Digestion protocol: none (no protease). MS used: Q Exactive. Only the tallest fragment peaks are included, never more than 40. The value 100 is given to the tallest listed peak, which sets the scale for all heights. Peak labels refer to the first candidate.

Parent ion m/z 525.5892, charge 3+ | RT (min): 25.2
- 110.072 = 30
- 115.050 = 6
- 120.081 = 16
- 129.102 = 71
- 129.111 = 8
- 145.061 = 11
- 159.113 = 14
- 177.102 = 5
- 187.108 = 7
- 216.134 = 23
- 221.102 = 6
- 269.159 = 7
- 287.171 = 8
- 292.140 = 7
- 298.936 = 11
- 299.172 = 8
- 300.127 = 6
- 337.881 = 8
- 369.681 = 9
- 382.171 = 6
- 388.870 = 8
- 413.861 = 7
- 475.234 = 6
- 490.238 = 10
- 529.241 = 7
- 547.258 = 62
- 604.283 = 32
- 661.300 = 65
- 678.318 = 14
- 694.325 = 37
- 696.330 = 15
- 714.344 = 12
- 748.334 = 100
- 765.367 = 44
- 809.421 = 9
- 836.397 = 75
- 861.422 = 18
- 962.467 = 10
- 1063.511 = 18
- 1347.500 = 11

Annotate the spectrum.
y6 490.24; y7 +G 547.26; y8 +G 604.28; y9 +G 661.30; y10 +S 748.33; y11 +I 861.42; y12 +T 962.47; y13 +T 1063.51; b2 +VS 187.11; b7 714.34; y2-H2O 115.05; y7-H2O 529.24; b7-H2O 696.33; b8-H2O 809.42; a2 159.11; internal-SG 145.06; imm. H 110.07

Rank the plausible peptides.
1) VSTSHTTISGGGSRGGGG (prob. 99%)

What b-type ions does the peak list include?
b2 and b7.

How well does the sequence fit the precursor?
The expected m/z is 525.5888, making the error +0.8 ppm.

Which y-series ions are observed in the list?
y6, y7, y8, y9, y10, y11, y12 and y13.

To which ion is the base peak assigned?
That's y10 at m/z 748.334, in other words the last 10 residues (SGGGSRGGGG), charge 1+.